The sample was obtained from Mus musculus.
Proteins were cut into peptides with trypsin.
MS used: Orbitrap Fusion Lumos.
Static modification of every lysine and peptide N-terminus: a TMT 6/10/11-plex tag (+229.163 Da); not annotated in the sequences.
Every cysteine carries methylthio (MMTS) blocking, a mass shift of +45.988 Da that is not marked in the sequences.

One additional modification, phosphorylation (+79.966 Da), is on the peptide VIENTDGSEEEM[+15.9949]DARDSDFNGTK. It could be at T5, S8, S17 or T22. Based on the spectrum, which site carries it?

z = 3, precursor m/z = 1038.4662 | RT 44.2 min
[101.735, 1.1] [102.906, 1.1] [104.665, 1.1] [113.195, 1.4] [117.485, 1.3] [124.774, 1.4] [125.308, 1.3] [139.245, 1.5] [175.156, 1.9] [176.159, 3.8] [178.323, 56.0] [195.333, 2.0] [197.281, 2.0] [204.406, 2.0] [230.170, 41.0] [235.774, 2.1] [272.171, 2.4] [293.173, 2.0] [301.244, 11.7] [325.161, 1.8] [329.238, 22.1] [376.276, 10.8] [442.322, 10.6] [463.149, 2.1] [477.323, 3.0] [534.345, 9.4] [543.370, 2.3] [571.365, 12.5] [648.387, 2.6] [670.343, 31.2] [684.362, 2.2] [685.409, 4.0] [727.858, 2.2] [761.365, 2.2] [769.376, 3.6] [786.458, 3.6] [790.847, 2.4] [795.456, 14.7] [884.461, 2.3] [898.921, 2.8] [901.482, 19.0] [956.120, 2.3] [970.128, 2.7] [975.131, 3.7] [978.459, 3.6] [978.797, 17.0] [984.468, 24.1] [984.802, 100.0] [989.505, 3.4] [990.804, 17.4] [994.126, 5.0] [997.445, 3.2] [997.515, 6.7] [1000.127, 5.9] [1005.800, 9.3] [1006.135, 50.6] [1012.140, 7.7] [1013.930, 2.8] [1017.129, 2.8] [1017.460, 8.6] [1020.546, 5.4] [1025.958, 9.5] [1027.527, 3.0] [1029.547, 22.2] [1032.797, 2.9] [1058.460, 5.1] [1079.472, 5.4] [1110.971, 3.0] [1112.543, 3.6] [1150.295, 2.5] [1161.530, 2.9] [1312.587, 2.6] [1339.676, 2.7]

Localization to S8 is in line with b5 at 786.458 and b6 at 901.482; localization to T5 is not. A fit to y10++ at 670.343, y7 at 997.515 and y8 at 1112.543 is obtained with S8 and not with S17. S8 accounts for y3 at 534.345, y10++ at 670.343 and y5 at 795.456, which T22 cannot do. The peptide is VIENTDGS[+79.9663]EEEM[+15.9949]DARDSDFNGTK; the site is S8.

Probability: 0.99
Labelled peaks:
m/z 376.276: y1
m/z 477.323: y2
m/z 534.345: y3
m/z 648.387: y4
m/z 795.456: y5
m/z 997.515: y7
m/z 1112.543: y8
m/z 1339.676: y10
m/z 670.343: y10++
m/z 727.858: y11++
m/z 329.238: b1
m/z 442.322: b2
m/z 571.365: b3
m/z 685.409: b4
m/z 786.458: b5
m/z 901.482: b6
m/z 884.461: b6-NH3
m/z 1027.527: b8-H3PO4
m/z 1110.971: b18-H3PO4++
m/z 301.244: a1
m/z 543.370: a3
m/z 1005.800: prec-H3PO4+++
m/z 1017.129: prec-CH4SO+++
m/z 463.149: int. EM[+15.9949]DA
m/z 230.170: cleaved tag
m/z 1017.460: prec-CH4SO+++ isotope